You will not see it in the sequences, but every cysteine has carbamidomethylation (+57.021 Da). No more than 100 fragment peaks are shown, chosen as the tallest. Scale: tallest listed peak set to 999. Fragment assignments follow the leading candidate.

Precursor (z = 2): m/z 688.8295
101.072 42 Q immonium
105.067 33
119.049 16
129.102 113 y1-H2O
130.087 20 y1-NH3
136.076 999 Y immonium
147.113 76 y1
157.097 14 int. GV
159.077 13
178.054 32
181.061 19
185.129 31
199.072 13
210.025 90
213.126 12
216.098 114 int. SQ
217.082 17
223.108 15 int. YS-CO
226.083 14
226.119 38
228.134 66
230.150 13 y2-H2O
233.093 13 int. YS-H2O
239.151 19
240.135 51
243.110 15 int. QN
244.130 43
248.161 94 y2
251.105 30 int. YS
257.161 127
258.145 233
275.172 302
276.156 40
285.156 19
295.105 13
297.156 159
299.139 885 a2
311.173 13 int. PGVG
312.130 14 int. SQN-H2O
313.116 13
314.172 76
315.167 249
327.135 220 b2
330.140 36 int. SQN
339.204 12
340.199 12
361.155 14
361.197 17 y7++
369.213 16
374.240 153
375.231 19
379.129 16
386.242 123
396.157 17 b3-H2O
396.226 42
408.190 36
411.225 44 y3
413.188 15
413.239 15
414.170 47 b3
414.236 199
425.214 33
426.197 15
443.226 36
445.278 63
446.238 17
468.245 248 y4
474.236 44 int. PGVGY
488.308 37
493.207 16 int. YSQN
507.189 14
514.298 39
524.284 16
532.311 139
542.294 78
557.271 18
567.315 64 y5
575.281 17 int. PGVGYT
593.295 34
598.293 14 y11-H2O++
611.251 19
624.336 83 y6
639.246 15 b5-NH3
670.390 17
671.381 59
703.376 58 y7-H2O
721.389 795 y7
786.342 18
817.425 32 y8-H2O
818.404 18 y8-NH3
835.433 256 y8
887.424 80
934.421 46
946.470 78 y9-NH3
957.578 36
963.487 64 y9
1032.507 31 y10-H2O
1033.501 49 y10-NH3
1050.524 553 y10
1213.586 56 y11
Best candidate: YYSQNPGVGYTK (99%)
Modifications: none | Molecular formula: C63H89N15O20 | Precursor error: +2.6 ppm | Intensity explained: 62% | Cleavages seen: 11 of 11 | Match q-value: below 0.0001 | Protein match: Type IV pilus non-core minor pilin PilE (pilE, G3XD43) | Location: 57-68 | Precursor neutral mass: 1375.644 Da | Order not fixed by the main ion series: none

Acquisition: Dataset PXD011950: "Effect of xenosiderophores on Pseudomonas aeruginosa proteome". Organism(s): Pseudomonas aeruginosa PAO1. Sample details: strain: PAO1; material: cell lysate; medium: iron-starvation medium. The digestion used trypsin. Data were collected on Q Exactive.